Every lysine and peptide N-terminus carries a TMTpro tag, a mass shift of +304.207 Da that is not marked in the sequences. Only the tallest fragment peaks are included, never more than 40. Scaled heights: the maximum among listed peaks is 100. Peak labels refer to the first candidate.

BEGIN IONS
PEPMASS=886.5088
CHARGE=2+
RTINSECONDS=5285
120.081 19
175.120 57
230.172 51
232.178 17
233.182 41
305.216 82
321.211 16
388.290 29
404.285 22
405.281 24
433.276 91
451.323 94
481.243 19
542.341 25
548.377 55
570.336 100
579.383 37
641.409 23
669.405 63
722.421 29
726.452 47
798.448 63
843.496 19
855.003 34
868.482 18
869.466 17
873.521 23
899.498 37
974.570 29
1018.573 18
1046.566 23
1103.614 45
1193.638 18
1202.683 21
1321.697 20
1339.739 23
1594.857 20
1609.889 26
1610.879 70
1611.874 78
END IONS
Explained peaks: y1 451.323, y2 579.383, y3 726.452, y4 873.521, y5 974.570, y6 1103.614, y7 1202.683, y8 1339.739, b1 433.276, b2 570.336, b3 669.405, b4 798.448, b5 899.498, b6 1046.566, b7 1193.638, b8 1321.697, a1 405.281, a2 542.341, a3 641.409, a6 1018.573, immonium F 120.081, whole tag 305.216
Call: QHVETFFQK, probability 99%
PTMs: only the fixed ones | Error: +6.6 ppm | Matched intensity: 60% | Protein: Kv channel-interacting protein 4 (Kcnip4, Q6PHZ8) | Protein positions: 207-215 | Protein's organism: Mus musculus | Order not shown by the fragments: none

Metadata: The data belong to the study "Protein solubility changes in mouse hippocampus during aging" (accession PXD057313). The sample was obtained from Mus musculus. The sample: run type: fraction series; material: hippocampus; fraction: 7. The digesting enzyme was trypsin. The peptide ions were fragmented by HCD; the mass spectrometer was Orbitrap Exploris 480.